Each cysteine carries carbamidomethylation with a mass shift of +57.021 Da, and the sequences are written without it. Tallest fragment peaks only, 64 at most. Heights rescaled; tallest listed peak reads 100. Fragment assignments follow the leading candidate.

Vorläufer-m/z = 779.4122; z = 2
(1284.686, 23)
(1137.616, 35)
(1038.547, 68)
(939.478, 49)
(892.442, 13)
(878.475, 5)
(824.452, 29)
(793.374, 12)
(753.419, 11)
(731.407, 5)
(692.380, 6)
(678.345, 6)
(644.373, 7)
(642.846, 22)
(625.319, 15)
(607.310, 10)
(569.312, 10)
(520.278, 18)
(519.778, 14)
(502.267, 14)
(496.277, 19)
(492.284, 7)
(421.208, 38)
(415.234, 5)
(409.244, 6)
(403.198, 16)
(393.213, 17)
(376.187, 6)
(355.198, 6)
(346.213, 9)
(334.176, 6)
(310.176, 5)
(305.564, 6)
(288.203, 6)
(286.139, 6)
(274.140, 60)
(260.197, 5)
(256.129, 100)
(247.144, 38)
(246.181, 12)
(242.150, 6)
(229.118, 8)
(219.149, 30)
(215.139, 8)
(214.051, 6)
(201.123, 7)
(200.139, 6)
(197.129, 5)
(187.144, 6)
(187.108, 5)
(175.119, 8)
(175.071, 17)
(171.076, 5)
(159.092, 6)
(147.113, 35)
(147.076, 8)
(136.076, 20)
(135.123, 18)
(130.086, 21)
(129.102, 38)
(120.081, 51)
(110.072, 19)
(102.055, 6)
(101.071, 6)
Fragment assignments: 147.113 (y1), 246.181 (y2), 409.244 (y3), 496.277 (y4), 625.319 (y5), 753.419 (y6), 824.452 (y7), 939.478 (y8), 1038.547 (y9), 519.778 (y9++), 1137.616 (y10), 569.312 (y10++), 1284.686 (y11), 642.846 (y11++), 692.380 (y12++), 175.071 (b2), 274.140 (b3), 421.208 (b4), 520.278 (b5), 129.102 (y1-H2O), 130.086 (y1-NH3), 607.310 (y5-H2O), 256.129 (b3-H2O), 403.198 (b4-H2O), 502.267 (b5-H2O), 147.076 (a2), 393.213 (a4), 492.284 (a5), 187.108 (SV internal), 200.139 (AK internal), 219.149 (VF-CO internal), 247.144 (VF internal), 286.139 (VDA internal), 334.176 (SVF internal), 346.213 (VFV internal), 102.055 (imm(E)), 120.081 (imm(F)), 136.076 (imm(Y))
What it could be: {"SSVFVVDAKESYVK": 0.99}
Mods: none
Precursor error: +0.8 ppm
Share of listed intensity explained: 82%
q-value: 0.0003
Observed mass: 1556.810 Da
Residues whose order the peaks leave open: none

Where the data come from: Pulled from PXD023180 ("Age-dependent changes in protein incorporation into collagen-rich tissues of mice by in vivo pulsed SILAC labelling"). The sample was sourced from Mus musculus. Male mice were fed a heavy-lysine SILAC diet for 3-week pulses at different ages (weaning to 7 weeks, with or without a 3-week light chase; 12–15 weeks; 42–45 weeks). The study measured new protein incorporation into cartilage, bone, skin and plasma to follow proteome turnover during skeletal growth and ageing. Experimental condition: treatment: pulsed SILAC heavy lysine diet. The protease here was trypsin. Fragmentation method: HCD.